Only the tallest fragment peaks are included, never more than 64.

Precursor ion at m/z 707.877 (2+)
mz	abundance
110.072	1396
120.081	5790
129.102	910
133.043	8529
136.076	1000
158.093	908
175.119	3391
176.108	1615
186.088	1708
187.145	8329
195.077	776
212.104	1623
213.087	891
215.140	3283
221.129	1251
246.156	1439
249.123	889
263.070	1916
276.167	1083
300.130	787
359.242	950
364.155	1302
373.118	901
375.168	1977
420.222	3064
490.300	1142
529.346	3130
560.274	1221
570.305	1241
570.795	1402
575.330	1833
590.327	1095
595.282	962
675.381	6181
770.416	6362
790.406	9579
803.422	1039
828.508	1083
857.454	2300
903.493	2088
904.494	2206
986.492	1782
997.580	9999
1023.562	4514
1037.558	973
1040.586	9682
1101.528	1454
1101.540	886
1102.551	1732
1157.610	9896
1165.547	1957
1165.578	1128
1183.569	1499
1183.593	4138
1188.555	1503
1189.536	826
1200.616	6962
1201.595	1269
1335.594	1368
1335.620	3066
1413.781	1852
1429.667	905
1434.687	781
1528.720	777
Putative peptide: TIC[Carbamidomethyl]PDQK[Carbamyl]GLIAR (confidence 90%)
Monoisotopic mass: 1413.7398 Da | Matched intensity: 35% | Backbone bonds with an ion: 7 of 11 | Observed mass: 1413.739 Da | Order not fixed by the main ion series: T1-I2, P4-D5, Q6-K7, G8-L9
Interpreted peaks: imm(C(cam)) = 133.043; y1-NH3 = 158.093; y1 = 175.119; a2 = 187.145; b2 = 215.140; y2 = 246.156; y3 = 359.242; int C[Carbamidomethyl]PD = 373.118; b3 = 375.168; y5 = 529.346; y7 = 828.508; y9-NH3 = 1023.562; y9 = 1040.586; y10-NH3 = 1183.593; y10 = 1200.616

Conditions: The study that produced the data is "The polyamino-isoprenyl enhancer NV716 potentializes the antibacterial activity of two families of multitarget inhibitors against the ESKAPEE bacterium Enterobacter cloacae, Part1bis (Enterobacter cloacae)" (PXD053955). The sample was prepared from Enterobacter cloacae. Experimental condition: strain: ATCC 23355; material: cell lysate; extract: streptavidin enrichment of click-labelled proteins. Proteins were cut into peptides with trypsin. Tandem mass spectra were obtained on Q Exactive Plus. Peaks come from MaxQuant's processed lists, in which most multiply charged fragments are given as 1+.